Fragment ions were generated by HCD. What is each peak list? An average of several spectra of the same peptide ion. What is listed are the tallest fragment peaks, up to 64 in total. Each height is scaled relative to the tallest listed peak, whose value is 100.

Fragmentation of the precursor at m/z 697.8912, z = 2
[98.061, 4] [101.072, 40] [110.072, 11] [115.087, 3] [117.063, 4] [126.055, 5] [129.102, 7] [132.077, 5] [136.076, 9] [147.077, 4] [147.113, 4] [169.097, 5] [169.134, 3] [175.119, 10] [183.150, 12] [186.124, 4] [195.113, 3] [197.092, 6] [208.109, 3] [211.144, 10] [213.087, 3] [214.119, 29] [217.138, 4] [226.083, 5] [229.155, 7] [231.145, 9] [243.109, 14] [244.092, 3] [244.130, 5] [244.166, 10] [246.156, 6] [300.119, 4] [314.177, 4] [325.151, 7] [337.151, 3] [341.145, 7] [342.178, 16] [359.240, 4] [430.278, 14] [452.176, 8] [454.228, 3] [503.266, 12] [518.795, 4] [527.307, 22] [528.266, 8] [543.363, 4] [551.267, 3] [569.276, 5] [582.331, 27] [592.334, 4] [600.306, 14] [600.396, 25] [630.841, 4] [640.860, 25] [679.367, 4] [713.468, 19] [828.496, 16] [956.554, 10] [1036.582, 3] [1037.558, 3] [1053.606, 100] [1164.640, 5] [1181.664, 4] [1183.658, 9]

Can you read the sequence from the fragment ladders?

The neutral mass is 1393.768 Da for the 2+ precursor at m/z 697.8912.

Beginning at water plus a proton (19.018), read the y ions from the C-terminus:
y1 175.119: +156.101 = R
y2 246.156: +71.037 = A
y3 359.240: +113.084 = L/I
y4 430.278: +71.038 = A
y5 543.363: +113.085 = L/I
y7 713.468: +170.105 = a gap that could be A + V, or G + L/I
y8 828.496: +115.028 = D
y9 956.554: +128.058 = Q
y10 1053.606: +97.052 = P
y11 1181.664: +128.058 = Q
End of the y ladder to MH+: 213.11 = a gap that could be G + R, or N + V

b series, read from the N-terminus, beginning at a proton (1.007):
b2 214.119: +213.112 = a gap that could be G + R, or N + V
b3 342.178: +128.059 = Q

Putting the steps together: <gap 213.112>QPQD<gap 170.105>LALAR. This is not a full sequence. I and L are not distinguished.

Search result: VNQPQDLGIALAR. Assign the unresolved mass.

VN accounts for the 213.112 gap (calc. 213.111).
LG accounts for the 170.105 gap (calc. 170.106).
The peptide's calculated mass is 1393.768 Da.

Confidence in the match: 99%
Peak identities: 101.07 = immonium Q; 175.12 = y1; 186.12 = a2; 197.09 = b2-NH3; 214.12 = b2; 243.11 = internal-NQ; 244.09 = internal-QD; 246.16 = y2; 325.15 = b3-NH3; 341.15 = internal-PQD; 342.18 = b3; 359.24 = y3; 430.28 = y4; 454.23 = internal-PQDL; 518.80 = y10-NH3 2+; 527.31 = y10 2+; 543.36 = y5; 582.33 = y11-H2O 2+; 713.47 = y7; 828.50 = y8; 956.55 = y9; 1053.61 = y10; 1164.64 = y11-NH3; 1181.66 = y11